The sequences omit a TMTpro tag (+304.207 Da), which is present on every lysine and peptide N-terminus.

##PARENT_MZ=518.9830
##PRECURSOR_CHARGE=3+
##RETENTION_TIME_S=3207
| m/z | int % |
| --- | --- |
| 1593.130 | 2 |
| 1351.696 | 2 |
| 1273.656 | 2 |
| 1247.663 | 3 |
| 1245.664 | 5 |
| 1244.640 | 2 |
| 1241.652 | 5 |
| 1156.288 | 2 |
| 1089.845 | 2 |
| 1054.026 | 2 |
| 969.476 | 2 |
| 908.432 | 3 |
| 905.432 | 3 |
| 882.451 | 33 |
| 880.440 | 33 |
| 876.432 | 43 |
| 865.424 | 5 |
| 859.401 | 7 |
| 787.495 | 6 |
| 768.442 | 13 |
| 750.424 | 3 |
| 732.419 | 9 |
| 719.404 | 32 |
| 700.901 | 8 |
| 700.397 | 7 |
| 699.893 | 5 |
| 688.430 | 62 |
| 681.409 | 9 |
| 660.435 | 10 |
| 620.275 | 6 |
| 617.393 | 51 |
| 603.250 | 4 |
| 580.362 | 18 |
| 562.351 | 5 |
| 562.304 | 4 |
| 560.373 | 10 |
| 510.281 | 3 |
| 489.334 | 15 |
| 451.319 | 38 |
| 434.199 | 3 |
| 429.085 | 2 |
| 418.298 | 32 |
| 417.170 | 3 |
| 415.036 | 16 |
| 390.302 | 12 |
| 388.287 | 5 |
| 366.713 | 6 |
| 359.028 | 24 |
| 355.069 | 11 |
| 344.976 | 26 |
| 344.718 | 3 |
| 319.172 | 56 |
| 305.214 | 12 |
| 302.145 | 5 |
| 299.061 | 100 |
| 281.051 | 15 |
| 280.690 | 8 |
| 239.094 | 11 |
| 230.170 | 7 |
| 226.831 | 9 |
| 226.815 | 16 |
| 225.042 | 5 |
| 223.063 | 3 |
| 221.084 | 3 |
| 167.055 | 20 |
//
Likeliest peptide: LAAGAVSTEK
Certainty: leaning
Could also be: IAAGAVSTEK, doubtful
Observed mass: 1553.927 Da
Fragment ions (best match): 305.214 tag ion; 390.302 a1+; 418.298 b1+; 451.319 y1+; 489.334 b2+; 560.373 b3+; 562.351 y2-H2O+; 580.362 y2+; 617.393 b4+; 660.435 a5+; 681.409 y3+; 688.430 b5+; 750.424 y4-H2O+; 768.442 y4+; 787.495 b6+

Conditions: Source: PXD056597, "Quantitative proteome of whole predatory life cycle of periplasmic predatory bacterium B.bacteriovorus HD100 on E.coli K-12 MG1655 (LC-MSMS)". Source species: Bdellovibrio bacteriovorus HD100. Conditions of this sample: strain: HD100 and K-12 MG1655; material: cell pellet; genotype: wild type; medium: Ca/HEPES buffer. The sample was digested using trypsin. Data were collected on Orbitrap Fusion Lumos.